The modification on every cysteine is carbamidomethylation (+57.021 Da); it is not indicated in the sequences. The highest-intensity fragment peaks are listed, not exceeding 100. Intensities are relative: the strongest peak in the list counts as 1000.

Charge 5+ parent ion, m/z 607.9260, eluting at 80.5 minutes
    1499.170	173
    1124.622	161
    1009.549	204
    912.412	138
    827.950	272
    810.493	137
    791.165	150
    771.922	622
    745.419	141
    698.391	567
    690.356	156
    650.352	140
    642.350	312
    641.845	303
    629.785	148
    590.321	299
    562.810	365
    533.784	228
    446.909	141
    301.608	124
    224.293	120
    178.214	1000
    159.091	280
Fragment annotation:
* 745.419 = y6
* 1124.622 = y8
* 562.810 = y8²⁺
* 641.845 = y10²⁺
* 698.391 = y11²⁺
* 771.922 = y12²⁺
* 533.784 = b8²⁺
* 590.321 = b9²⁺
* 159.091 = imm W
* 642.350 = y10²⁺ M+1
Peptide candidates:
  CQLK(+114.04)HTIALWQFLSAHK(+114.04)SEQLLR [very weak, 35%]
Neutral mass: 3034.594 Da

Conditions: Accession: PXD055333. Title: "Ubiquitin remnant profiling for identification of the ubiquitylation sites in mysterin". The specimen is from Homo sapiens. Experimental condition: strain: HEK293T; material: cells; genotype: mysterin RING finger and RZ finger mutant (H4014N/H4509A) overexpression; extract: K-ε-GG ubiquitin remnant peptide enrichment. Cleaved with trypsin. Note that the data were acquired on Orbitrap Fusion Lumos with HCD fragmentation.